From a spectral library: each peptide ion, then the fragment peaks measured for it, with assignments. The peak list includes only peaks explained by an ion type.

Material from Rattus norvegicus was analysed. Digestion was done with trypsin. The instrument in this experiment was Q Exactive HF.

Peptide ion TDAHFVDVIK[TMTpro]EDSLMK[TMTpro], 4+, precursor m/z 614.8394
110.071|30.4 (H immonium); 120.081|12.0 (F immonium); 209.103|5.3 (int(AH));
305.214|24.1 (cleaved tag); 356.172|4.6 (int(AHF)); 397.183|14.4 (a4);
425.178|23.0 (b4); 451.320|100.0 (y1); 499.228|3.9 (int(HFVD));
534.357|4.2 (int(K[TMTpro]E-28)); 544.251|11.2 (a5); 546.393|4.6 (int(IK[TMTpro]));
562.351|10.6 (int(K[TMTpro]E)); 572.246|27.3 (b5); 582.360|95.4 (y2);
671.315|17.1 (b6); 677.379|19.5 (int(K[TMTpro]ED)); 695.445|10.6 (y3);
760.489|7.0 (int(DVIK[TMTpro])); 764.412|11.1 (int(K[TMTpro]EDS)); 768.331|4.1 (b7-18);
782.476|8.8 (y4); 786.341|65.6 (b7); 790.464|7.4 (int(IK[TMTpro]ED));
857.413|12.6 (a8); 867.398|4.3 (b8-18); 885.410|65.2 (b8);
998.494|9.4 (b9); 1430.796|35.0 (b10); 1458.858|6.5 (y7);
1559.838|7.8 (b11); 1674.864|12.5 (b12); 1743.886|20.8 (b13-18);
1761.897|11.0 (b13)
Match probability: 0.99

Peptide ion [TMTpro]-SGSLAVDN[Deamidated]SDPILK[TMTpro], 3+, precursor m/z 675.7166
143.118|3.2 (int(AV-28)); 171.113|2.9 (int(AV)); 183.149|38.8 (int(PI-28));
185.056|4.5 (int(N[Deamidated]S-18)); 185.092|3.4 (int(DP-28)); 203.066|4.1 (int(N[Deamidated]S));
211.144|15.6 (int(PI)); 213.087|6.1 (int(DP)); 215.103|3.3 (int(VD));
231.061|6.8 (int(DN[Deamidated])); 300.083|6.5 (int(DN[Deamidated]S-18)); 305.214|9.9 (cleaved tag);
318.093|4.0 (int(DN[Deamidated]S)); 330.130|3.4 (int(VDN[Deamidated])); 387.774|9.8 (y4(2+));
392.246|4.7 (b1); 433.120|5.8 (int(DN[Deamidated]SD)); 451.320|63.5 (y1);
518.289|4.9 (b3-18); 536.300|21.1 (b3); 564.404|89.2 (y2);
621.389|7.5 (a4); 631.373|7.4 (b4-18); 649.384|52.9 (b4);
677.488|19.0 (y3); 692.427|4.5 (a5); 720.421|100.0 (b5);
774.541|53.6 (y4); 791.496|3.5 (a6); 819.490|33.4 (b6);
889.570|4.9 (y5); 1049.544|9.2 (b8); 1136.575|7.0 (b9);
1233.592|5.9 (b10-18); 1251.603|30.9 (b10)
Match probability: 0.98

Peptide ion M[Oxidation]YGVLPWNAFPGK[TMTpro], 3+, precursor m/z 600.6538
120.081|51.5 (F immonium); 136.076|3.3 (Y immonium); 155.081|2.0 (int(PG));
158.092|2.6 (int(NA-28)); 159.092|8.4 (W immonium); 186.087|1.3 (int(NA));
219.113|1.9 (int(AF)); 256.144|4.6 (int(PW-28)); 283.109|7.7 (a2);
284.139|9.1 (int(PW)); 301.129|2.8 (int(WN)); 305.214|2.9 (cleaved tag);
311.106|8.5 (b2); 368.127|6.8 (b3); 398.182|16.7 (int(PWN));
433.248|1.2 (int(YGVL)); 439.200|7.7 (a4); 451.320|13.3 (y1);
467.195|13.9 (b4); 469.219|12.1 (int(PWNA)); 508.341|32.7 (y2);
511.266|1.7 (int(LPWN)); 516.281|5.0 (b5-64); 552.285|4.8 (a5);
580.280|16.7 (b5); 605.394|100.0 (y3); 649.336|1.4 (a6);
677.332|7.4 (b6); 752.462|6.7 (y4); 799.414|1.2 (b7-64);
835.417|2.5 (a7); 863.412|7.8 (b7); 977.453|2.1 (b8);
984.492|3.7 (b9-64); 1048.491|4.6 (b9)
Match probability: 0.99

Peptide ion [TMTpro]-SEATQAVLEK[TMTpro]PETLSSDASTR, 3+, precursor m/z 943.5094
175.119|2.2 (y1); 305.214|2.8 (cleaved tag); 392.246|1.5 (b1);
434.235|9.5 (y4); 521.289|2.3 (b2); 592.326|3.0 (b3);
636.294|1.0 (y6); 675.363|1.5 (b4-18); 693.374|3.5 (b4);
723.326|2.7 (y7); 803.421|2.1 (b5-18); 821.432|4.7 (b5);
836.411|1.9 (y8); 892.469|9.4 (b6); 991.538|7.9 (b7);
1066.496|1.2 (y10); 1104.622|3.8 (b8); 1163.553|27.3 (y11);
1233.665|5.3 (b9); 1595.855|9.4 (y12); 1637.972|2.9 (a10);
1665.966|17.5 (b10); 1724.898|6.4 (y13); 1837.983|7.8 (y14);
1892.061|2.1 (b12); 1937.051|3.0 (y15); 1993.111|1.2 (b13);
2008.088|2.6 (y16); 2136.150|1.4 (y17); 2308.231|1.9 (y19);
2395.283|4.4 (b17); 2437.275|1.5 (y20); 2637.360|1.7 (b20-17);
2828.512|100.0 (parent)
Match probability: 0.99

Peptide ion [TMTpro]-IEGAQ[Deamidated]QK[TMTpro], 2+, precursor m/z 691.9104
305.214|92.5 (cleaved tag); 390.304|57.7 (a1); 418.298|96.1 (b1);
451.320|100.0 (y1); 547.341|71.6 (b2); 562.352|19.0 (y2-17);
579.378|53.8 (y2); 647.406|10.5 (a4); 675.399|58.3 (b4);
708.422|47.2 (y3); 776.447|24.8 (a5); 804.442|38.3 (b5);
805.445|38.8 (b5 M+1); 819.455|10.8 (y5-17); 820.456|11.1 (y5-17 M+1);
836.479|49.3 (y5); 932.503|20.0 (b6); 965.521|34.2 (y6)
Match probability: 0.99